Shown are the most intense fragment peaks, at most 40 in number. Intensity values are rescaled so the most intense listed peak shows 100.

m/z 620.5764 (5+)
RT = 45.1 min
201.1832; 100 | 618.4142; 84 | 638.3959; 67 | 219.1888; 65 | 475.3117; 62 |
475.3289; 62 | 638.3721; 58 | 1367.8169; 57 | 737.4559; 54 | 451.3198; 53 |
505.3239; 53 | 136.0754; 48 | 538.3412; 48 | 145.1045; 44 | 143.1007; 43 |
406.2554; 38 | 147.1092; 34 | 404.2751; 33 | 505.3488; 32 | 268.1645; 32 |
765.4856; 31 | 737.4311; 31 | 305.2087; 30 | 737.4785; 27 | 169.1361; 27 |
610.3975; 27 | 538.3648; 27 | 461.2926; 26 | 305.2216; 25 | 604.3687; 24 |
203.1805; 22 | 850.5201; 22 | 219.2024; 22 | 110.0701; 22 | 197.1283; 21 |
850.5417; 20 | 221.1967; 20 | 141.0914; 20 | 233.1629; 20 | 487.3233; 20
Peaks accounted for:
| m/z | ion |
|---|---|
| 136.0754 | Y immonium |
| 404.2751 | b1 |
| 451.3198 | y1 |
| 475.3117 | b2 |
| 610.3975 | a3 |
| 638.3721 | b3 |
| 737.4559 | b4 |
| 850.5417 | b5 |
| 1367.8169 | y6 |
Peptide: [iTRAQ8plex]-VAYVLQGSGVAGIVLPEK[iTRAQ8plex]EEK[iTRAQ8plex] (0.90)
PTMs: an iTRAQ 8-plex tag on the N-terminus, an iTRAQ 8-plex tag on K18 and an iTRAQ 8-plex tag on K21
Molecular formula: C120[13C]21H236N33[15N]3O40
Mass error: +9.7 ppm
Intensity explained: 27%
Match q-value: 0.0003
Measured neutral mass: 3097.846 Da
Order taken from the database: Q6-L15, P16-E20

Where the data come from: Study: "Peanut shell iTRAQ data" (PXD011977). Sample origin: Arachis hypogaea. Digestion protease: trypsin. Run on TripleTOF 5600.